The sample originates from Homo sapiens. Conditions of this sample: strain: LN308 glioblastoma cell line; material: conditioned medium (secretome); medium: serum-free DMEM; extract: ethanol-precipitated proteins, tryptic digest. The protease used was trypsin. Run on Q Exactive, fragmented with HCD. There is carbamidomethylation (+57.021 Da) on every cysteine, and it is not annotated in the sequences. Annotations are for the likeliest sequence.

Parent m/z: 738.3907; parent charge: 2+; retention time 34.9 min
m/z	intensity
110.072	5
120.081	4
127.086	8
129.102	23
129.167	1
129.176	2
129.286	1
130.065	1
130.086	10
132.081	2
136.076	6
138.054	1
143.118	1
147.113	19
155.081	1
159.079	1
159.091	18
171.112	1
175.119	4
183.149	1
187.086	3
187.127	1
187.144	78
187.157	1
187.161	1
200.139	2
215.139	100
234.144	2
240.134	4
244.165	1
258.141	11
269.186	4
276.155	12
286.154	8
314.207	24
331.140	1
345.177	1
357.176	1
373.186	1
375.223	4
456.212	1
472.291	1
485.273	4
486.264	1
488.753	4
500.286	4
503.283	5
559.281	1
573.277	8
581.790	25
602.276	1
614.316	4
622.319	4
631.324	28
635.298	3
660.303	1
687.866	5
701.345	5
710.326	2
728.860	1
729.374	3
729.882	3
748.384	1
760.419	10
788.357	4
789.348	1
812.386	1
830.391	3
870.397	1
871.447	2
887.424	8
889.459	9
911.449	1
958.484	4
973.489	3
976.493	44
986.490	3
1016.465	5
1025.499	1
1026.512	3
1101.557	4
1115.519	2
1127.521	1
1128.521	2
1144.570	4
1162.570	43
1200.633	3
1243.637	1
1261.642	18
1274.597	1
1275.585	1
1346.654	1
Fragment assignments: 215.139: b2; 187.144: a2; 976.493: y8; 1162.570: y9; 631.324: y10^2; 581.790: y9^2; 314.207: b3; 129.102: y1-18; 147.113: y1; 1261.642: y10; 159.091: immonium W; 276.155: y2; 258.141: y2-18; 760.419: y6; 130.086: y1-17; 889.459: y7; 286.154: int VW; 573.277: y9-17^2; 687.866: y11^2; 503.283: y4; 375.223: y3; 488.753: y8^2; 622.319: y10-18^2; 500.286: b4; 958.484: y8-18; 614.316: y5-18; 1101.557: b9; 1144.570: y9-18; 485.273: y4-18; 729.882: parent-17^2; 973.489: b8; 1200.633: b10; 871.447: y7-18; 357.176: int EQV; 345.177: int SEK; 373.186: int VWS; 472.291: a4; 1243.637: y10-18
Suggested sequence: TLVWSEKEQVEK, near certain, 99%
Modified residues: none; Monoisotopic mass: 1474.7668 Da; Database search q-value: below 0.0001; Protein's organism: Homo sapiens